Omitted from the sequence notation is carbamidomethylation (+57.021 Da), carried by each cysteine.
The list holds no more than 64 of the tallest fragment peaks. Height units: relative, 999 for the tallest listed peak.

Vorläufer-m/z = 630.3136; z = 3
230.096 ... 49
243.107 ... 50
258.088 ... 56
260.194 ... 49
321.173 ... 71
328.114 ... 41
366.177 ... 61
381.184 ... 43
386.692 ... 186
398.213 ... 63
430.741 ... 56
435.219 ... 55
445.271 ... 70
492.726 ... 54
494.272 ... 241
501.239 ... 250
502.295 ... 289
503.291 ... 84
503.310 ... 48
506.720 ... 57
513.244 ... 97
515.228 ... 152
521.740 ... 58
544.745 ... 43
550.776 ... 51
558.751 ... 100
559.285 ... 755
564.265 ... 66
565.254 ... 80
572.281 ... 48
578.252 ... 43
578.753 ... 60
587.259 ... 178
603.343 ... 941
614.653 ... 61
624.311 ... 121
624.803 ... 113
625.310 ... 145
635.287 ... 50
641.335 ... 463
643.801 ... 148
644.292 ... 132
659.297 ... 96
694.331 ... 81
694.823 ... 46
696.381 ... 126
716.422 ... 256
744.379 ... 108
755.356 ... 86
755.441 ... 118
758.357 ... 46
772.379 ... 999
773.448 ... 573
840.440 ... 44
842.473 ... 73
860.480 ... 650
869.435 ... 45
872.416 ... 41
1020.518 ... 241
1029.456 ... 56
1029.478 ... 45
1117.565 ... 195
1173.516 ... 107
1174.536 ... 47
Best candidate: KDIHFMPCSGLTGANIK
Confidence: uncertain
Other contenders: KDIHFMPCSGLTGANLK [uncertain]
Measured neutral mass: 1887.919 Da
Ion assignments for the leading candidate: 230.10: internal PC-28, 243.11: internal GAN, 258.09: internal PC, 260.19: y2, 321.17: b5^2, 366.18: internal DIH, 386.69: b6^2, 430.74: y9^2, 435.22: b7^2, 445.27: y4, 494.27: b4, 502.30: y5, 506.72: b8-17^2, 513.24: internal DIHF, 515.23: b8^2, 550.78: y11-17^2, 558.75: b9^2, 559.29: y11^2, 578.25: b10-18^2, 578.75: b10-17^2, 587.26: b10^2, 603.34: y6, 624.31: prec-18^3, 624.80: y12^2, 625.31: y12^2+i, 635.29: b11-17^2, 641.34: b5, 643.80: b11^2, 694.33: b12^2, 716.42: y7, 744.38: a6, 755.36: b6-17, 755.44: y8-18, 758.36: b14^2, 772.38: b6, 773.45: y8, 842.47: y9-18, 860.48: y9, 869.44: b7, 872.42: y16-17^2, 1020.52: y10, 1029.46: b8, 1117.57: y11, 1173.52: b10

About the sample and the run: The sample is from Homo sapiens. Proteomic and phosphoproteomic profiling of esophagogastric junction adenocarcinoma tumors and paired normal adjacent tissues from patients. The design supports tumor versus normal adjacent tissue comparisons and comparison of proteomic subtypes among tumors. Recorded for this sample: material: esophagogastric junction tissue. The enzyme used for digestion was trypsin. For these measurements the instrument was autoflex.